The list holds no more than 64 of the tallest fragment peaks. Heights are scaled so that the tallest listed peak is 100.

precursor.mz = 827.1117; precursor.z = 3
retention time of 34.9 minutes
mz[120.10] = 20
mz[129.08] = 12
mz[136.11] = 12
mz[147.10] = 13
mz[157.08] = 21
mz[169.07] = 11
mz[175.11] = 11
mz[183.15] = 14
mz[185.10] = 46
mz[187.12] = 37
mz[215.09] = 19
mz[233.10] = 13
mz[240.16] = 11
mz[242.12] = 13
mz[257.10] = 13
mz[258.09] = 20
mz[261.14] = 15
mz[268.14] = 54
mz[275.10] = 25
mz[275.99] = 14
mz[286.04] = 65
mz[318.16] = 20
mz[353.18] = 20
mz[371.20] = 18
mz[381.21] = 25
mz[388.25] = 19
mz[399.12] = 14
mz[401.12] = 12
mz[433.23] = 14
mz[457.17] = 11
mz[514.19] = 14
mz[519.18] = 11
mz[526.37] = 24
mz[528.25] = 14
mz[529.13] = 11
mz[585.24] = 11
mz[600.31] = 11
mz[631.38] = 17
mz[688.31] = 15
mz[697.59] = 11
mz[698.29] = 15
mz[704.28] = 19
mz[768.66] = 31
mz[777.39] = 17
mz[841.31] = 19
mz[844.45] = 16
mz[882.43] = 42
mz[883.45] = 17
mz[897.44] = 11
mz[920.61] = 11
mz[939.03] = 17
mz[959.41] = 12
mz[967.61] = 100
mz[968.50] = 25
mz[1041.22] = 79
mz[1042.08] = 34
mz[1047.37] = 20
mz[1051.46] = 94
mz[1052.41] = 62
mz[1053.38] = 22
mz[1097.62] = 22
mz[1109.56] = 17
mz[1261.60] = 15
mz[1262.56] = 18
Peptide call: LATLFGLLDC[Carbamidomethyl]NPLPLHANMIQK
Probability: 0.99
Modified residues: carbamidomethylation on C10; Chemical formula: C112H183N29O30S2; Mass error: +0.2 ppm; Explained intensity: 63%; Order not fixed by the main ion series: L1-A2, L8-D9, C10-N11, P12-L13, P14-L15, A17-N18
Assignments: 967.61 [y17^2], 1051.46 [y9], 1041.22 [y18^2], 286.04 [b3], 1052.41 [y9 iso1], 268.14 [b3-H2O], 185.10 [b2], 882.43 [y15^2], 768.66 [y13^2], 381.21 [b4-H2O], 275.10 [y2], 526.37 [y9^2], 1097.62 [y19^2], 157.08 [a2], 120.10 [immonium F], 258.09 [a3 or y2-NH3], 841.31 [y7], 388.25 [y3], 704.28 [y6], 371.20 [y3-NH3 or a4], 939.03 [y16^2], 631.38 [y11^2], 1261.60 [y11], 399.12 [b4], 528.25 [b5-H2O], 147.10 [y1], 257.10 [y2-H2O], 585.24 [b6-H2O], 519.18 [y4]

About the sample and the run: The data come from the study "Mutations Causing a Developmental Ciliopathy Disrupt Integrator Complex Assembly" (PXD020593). The study covers Drosophila melanogaster and Homo sapiens. Digest: trypsin. Instrument for these spectra: Orbitrap Fusion. MS2 resolution: low (0.5 m/z tolerance).